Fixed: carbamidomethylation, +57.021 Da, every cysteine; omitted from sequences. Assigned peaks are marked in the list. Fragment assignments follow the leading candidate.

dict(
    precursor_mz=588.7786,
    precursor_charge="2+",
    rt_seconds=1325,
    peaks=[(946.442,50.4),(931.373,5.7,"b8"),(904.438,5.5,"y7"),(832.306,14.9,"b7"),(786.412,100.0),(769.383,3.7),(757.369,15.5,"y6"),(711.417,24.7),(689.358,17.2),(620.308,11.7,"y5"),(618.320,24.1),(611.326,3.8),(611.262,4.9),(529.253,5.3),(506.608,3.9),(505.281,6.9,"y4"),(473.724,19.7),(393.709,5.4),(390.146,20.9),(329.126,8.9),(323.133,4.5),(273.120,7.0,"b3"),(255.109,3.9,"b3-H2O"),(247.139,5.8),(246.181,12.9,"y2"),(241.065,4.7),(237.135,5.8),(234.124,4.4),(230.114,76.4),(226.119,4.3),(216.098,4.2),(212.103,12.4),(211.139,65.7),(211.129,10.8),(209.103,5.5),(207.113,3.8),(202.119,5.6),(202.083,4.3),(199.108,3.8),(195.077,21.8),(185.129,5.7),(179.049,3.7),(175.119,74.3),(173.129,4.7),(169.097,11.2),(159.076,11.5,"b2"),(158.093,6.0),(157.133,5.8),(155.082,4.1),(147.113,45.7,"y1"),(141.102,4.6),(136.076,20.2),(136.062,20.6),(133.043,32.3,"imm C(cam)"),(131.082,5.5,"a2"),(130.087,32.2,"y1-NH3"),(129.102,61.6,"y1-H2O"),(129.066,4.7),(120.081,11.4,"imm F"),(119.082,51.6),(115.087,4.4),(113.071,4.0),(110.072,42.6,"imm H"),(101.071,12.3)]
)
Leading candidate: ASNFHDCVVK
Chance of being right: 0.99
Lower-ranked matches: none
Modifications: only the fixed ones
Molecular formula: C50H77N15O16S
Theoretical neutral mass: 1175.5393 Da
Mass error: +2.8 ppm
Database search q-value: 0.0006
Precursor neutral mass: 1175.543 Da
Order not fixed by the main ion series: A1-S2

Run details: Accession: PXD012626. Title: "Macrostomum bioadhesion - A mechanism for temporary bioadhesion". The analysed material came from Macrostomum lignano. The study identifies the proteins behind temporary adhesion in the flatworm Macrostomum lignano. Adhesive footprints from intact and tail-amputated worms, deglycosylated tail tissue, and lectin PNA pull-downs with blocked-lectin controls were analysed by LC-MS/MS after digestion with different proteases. Sample details: strain: DV1; material: tail tissue; extract: deglycosylated. The protease here was trypsin. The spectra come from Q Exactive, and fragmentation was by HCD.